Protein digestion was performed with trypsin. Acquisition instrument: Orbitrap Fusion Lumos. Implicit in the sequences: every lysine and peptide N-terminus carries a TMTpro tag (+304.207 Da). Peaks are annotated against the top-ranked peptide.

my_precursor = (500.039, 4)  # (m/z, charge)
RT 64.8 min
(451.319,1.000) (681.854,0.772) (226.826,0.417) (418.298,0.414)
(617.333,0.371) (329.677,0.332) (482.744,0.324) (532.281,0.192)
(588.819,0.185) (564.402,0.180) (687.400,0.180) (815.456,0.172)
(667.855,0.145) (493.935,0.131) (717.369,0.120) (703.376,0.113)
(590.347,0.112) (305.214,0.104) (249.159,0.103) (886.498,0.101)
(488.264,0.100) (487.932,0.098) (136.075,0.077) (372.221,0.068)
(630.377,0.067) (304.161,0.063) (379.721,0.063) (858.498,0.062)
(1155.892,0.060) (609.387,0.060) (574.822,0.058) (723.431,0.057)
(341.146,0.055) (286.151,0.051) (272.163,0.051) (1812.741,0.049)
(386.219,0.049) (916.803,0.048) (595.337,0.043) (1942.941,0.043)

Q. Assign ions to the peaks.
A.
286.151 → int. RE
305.214 → intact tag
451.319 → y1
482.744 → b5++
532.281 → b6++
564.402 → y2
588.819 → b7++
617.333 → b8++
681.854 → b9++
717.369 → b10++

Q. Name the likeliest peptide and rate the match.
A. MQREDVLGEALK (prob. 0.99)